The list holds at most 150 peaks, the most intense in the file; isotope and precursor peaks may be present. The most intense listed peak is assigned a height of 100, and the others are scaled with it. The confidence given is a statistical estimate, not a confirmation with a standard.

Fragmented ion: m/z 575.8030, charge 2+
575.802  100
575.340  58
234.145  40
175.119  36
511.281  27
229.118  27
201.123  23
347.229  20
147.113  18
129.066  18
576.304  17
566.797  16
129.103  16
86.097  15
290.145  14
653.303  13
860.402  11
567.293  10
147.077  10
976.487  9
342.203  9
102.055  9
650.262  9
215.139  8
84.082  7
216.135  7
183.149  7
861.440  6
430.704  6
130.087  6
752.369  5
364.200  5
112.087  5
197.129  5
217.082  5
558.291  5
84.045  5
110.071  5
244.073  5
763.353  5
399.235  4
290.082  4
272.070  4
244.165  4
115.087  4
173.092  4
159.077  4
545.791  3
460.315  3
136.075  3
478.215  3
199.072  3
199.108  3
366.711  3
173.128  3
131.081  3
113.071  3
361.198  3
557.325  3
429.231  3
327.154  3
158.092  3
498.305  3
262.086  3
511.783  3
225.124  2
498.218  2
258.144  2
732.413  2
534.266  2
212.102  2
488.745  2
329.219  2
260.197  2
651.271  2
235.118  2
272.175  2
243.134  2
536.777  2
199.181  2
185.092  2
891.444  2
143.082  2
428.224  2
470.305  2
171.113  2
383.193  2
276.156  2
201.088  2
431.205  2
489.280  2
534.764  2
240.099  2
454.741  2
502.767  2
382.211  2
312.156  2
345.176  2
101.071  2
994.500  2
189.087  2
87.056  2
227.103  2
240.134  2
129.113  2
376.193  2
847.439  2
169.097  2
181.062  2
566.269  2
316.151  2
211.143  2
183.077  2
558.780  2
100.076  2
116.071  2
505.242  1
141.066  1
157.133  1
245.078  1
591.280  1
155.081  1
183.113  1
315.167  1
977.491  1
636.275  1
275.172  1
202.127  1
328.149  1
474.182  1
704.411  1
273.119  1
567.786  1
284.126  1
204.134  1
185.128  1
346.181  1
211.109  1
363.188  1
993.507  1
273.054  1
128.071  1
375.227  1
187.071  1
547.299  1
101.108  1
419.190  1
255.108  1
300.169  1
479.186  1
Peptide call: EIRVPHEDR 99%
Mods: none
Formula: C48H79N17O16
Intensity explained: 40%
Bond coverage: 7 of 8
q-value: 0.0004
Source protein: Plectin/eS10 N-terminal domain-containing protein (rps-10, O01869)
Protein positions: 98-106
Residues whose order the peaks leave open: P5-H6
Ion assignments: 84.045 [E-H2O immonium]; 86.097 [L/I immonium]; 102.055 [a1]; 110.071 [H immonium]; 112.087 [R-NH3 immonium]; 129.113 [R immonium]; 158.092 [y1-NH3]; 175.119 [y1]; 215.139 [a2]; 225.124 [b2-H2O]; 243.134 [b2]; 273.119 [y2-NH3]; 290.145 [y2]; 327.154 [y5++]; 366.711 [b6++]; 382.211 [b3-NH3]; 399.235 [b3]; 419.190 [y3]; 454.741 [y7++]; 479.186 [int. PHED]; 488.745 [b8++]; 498.305 [b4]; 502.767 [y8-NH3++]; 511.281 [y8++]; 511.783 [y8++ isotope]; 566.797 [p-H2O++]; 567.293 [p-H2O++ isotope]; 575.802 [p++]; 576.304 [p++ isotope]; 636.275 [y5-NH3]; 653.303 [y5]; 732.413 [b6]; 752.369 [y6]; 891.444 [y7-NH3]; 976.487 [b8]; 977.491 [b8 isotope]
Another precursor seems to contribute: EC[Carbamidomethyl]PLGDDESK [z=2] - 147.113 [y1]; 234.145 [y2]; 290.082 [b2]; 363.188 [y3]; 478.215 [y4]; 650.262 [y6]; 763.353 [y7]; 860.402 [y8]

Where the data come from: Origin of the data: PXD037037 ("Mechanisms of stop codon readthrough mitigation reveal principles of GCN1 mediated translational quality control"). Organisms in this study: Caenorhabditis elegans and Homo sapiens. The protease used was trypsin. The measurements used Q Exactive HF as the mass spectrometer and HCD for fragmentation.